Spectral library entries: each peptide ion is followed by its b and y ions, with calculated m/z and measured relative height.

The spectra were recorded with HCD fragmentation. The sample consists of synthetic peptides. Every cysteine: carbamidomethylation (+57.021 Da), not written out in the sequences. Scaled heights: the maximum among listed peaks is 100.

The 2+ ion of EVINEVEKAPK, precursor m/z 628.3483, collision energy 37
147.113 23 y1
229.118 100 b2
244.166 99 y2
315.203 36 y3
342.202 7 b3
400.729 2 y7++
443.298 30 y4
456.245 16 b4
457.751 19 y8++
514.293 14 y9++
563.827 2 y10++
572.340 30 y5
585.288 14 b5
800.451 27 y7
914.494 64 y8
1012.531 3 b9
1027.578 26 y9

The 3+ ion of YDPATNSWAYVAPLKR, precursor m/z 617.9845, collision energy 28
175.119 3 y1
257.179 6 y4++
279.098 23 b2
292.698 6 y5++
303.214 1 y2
342.232 3 y6++
416.298 1 y3
423.763 8 y7++
459.282 3 y8++
513.351 28 y4
552.322 2 y9++
584.388 26 y5
595.838 4 y10++
652.859 8 y11++
683.456 16 y6
703.383 23 y12++
738.902 18 y13++
787.428 100 y14++
844.941 9 y15++
846.520 16 y7
917.557 14 y8
1006.427 1 b9
1103.636 4 y9
1190.668 3 y10

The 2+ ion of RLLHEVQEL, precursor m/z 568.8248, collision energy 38
132.102 23 y1
260.671 49 b4++
270.192 5 b2
325.193 100 b5++
374.727 24 b6++
383.277 24 b3
438.756 19 b7++
520.335 63 b4
649.378 78 b5
748.446 33 b6
876.505 9 b7

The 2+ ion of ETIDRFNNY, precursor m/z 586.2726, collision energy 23
182.081 100 y1
231.098 48 b2
296.124 74 y2
308.158 32 b5++
344.182 5 b3
381.693 1 b6++
410.167 19 y3
438.714 5 b7++
459.209 4 b4
471.227 18 y7++
495.736 47 b8++
521.751 8 y8++
557.235 11 y4
615.310 17 b5
713.337 19 y5
762.378 21 b6
828.363 72 y6
876.421 46 b7
941.448 81 y7
990.464 37 b8
1042.495 6 y8

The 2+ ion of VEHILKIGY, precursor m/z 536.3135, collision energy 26
182.081 7 y1
229.118 6 b2
239.103 11 y2
352.187 3 y3
360.724 1 b6++
366.177 21 b3
417.266 3 b7++
422.258 100 y7++
445.777 5 b8++
479.261 11 b4
480.282 8 y4
486.779 15 y8++
592.345 6 b5
593.366 21 y5
706.450 18 y6
720.440 4 b6
833.524 6 b7
843.509 11 y7
972.551 1 y8

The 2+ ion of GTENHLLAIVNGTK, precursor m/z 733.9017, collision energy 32
147.113 23 y1
159.076 8 b2
248.160 16 y2
288.119 2 b3
305.182 34 y3
419.225 50 y4
475.259 2 b9++
518.293 42 y5
533.324 33 y10++
539.221 45 b5
581.814 7 b11++
590.346 18 y11++
610.325 4 b12++
631.377 28 y6
652.305 54 b6
654.867 8 y12++
702.414 56 y7
705.391 6 y13++
765.389 29 b7
815.499 100 y8
836.426 43 b8
928.583 76 y9
949.510 39 b9
1048.579 20 b10
1065.641 24 y10
1162.621 6 b11
1179.684 6 y11
1219.643 4 b12
1320.691 3 b13

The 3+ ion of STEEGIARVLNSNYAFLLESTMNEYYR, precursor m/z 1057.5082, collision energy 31
175.119 28 y1
189.087 5 b2
318.130 4 b3
338.182 29 y2
447.172 7 b4
472.246 1 b9++
501.246 33 y3
504.194 5 b5
528.788 1 b10++
585.809 3 b11++
617.278 5 b6
629.325 3 b12++
630.288 16 y4
653.293 2 y10++
686.347 15 b13++
688.315 2 b7
709.835 2 y11++
744.331 51 y5
767.878 52 b14++
803.397 30 b15++
818.887 3 y13++
844.416 11 b8
875.372 47 y6
876.931 18 b16++
933.473 8 b17++
943.484 13 b9
976.419 49 y7
990.015 2 b18++
1054.537 2 b19++
1056.568 29 b10
1063.451 96 y8
1170.611 14 b11
1192.494 100 y9
1257.643 7 b12
1305.578 74 y10
1371.686 18 b13
1418.662 34 y11
1427.197 2 y24++
1534.750 7 b14
1565.730 19 y12
1605.787 16 b15
1636.768 8 y13
1752.855 8 b16
1865.939 4 b17

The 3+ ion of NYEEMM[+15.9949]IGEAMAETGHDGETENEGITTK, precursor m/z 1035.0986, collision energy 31
147.113 21 y1
248.160 34 y2
278.114 86 b2
349.208 71 y3
407.156 61 b3
462.292 8 y4
519.314 36 y5
536.199 42 b4
648.356 9 y6
667.239 12 b5
762.399 18 y7
794.858 15 y15++
859.379 10 y16++
894.898 21 y17++
960.418 24 y18++
992.490 25 y9
995.937 22 y19++
1088.969 100 y21++
1145.511 35 y22++
1178.554 46 y11
1219.028 20 y23++
1284.549 11 y24++
1293.580 28 y12
1413.591 10 y26++
1430.639 16 y13
1487.661 26 y14
1588.708 24 y15
1717.751 15 y16
1788.788 12 y17

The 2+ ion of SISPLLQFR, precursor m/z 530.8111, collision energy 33
175.119 77 y1
201.123 100 b2
387.237 47 y6++
430.753 24 y7++
450.246 22 y3
563.330 51 y4
676.414 31 y5
773.467 69 y6
860.499 91 y7

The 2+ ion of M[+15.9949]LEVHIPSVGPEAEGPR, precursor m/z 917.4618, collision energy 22
175.119 2 y1
261.127 3 b2
329.193 5 y3
390.169 4 b3
489.238 7 b4
529.273 2 y5
626.297 23 b5
673.347 5 y13++
722.881 8 y14++
739.381 80 b6
755.368 3 y7
787.402 4 y15++
812.390 7 y8
911.458 2 y9
1022.534 4 b9
1095.543 100 y11
1208.627 9 y12
1305.651 2 b12
1345.686 7 y13
1505.730 2 b14

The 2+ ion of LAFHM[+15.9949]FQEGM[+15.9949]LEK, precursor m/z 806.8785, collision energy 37
147.113 100 y1
185.128 60 b2
276.155 59 y2
332.197 8 b3
389.239 49 y3
446.213 5 b7++
469.256 71 b4
499.237 6 y8++
510.734 5 b8++
536.275 10 y4
539.245 19 b9++
593.296 34 y5
616.291 32 b5
641.284 16 y10++
722.339 23 y6
763.360 22 b6
850.398 14 y7
891.418 17 b7
997.466 34 y8
1020.461 11 b8
1077.482 28 b9
1144.501 9 y9
1224.518 10 b10

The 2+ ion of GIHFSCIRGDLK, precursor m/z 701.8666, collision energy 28
147.113 9 y1
260.197 34 y2
308.172 46 b3
432.245 2 y4
455.240 11 b4
542.272 4 b5
548.284 3 y9++
572.272 17 b10++
588.346 6 y5
616.814 100 y10++
628.814 17 b11++
815.387 2 b7
861.461 7 y7
948.493 39 y8
971.488 4 b8
1095.562 44 y9
1143.536 34 b10
1232.620 4 y10
1256.620 5 b11

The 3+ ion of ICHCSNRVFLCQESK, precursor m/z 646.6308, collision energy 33
147.113 43 y1
234.145 44 y2
246.127 9 y4++
274.122 25 b2
363.187 17 y3
411.181 10 b3
491.246 12 y4
587.766 23 b9++
640.824 9 y10++
644.308 12 b10++
651.277 17 y5
684.340 32 y11++
764.356 100 y12++
764.361 100 y6
788.352 13 b12++
832.885 96 y13++
911.429 12 y7
912.901 33 y14++
1010.498 8 y8

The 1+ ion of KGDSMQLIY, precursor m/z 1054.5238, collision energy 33
186.124 1 b2
295.165 1 y2
301.151 14 b3
388.183 8 b4
519.223 21 b5
647.282 44 b6
667.348 3 y5
760.366 100 b7
873.450 71 b8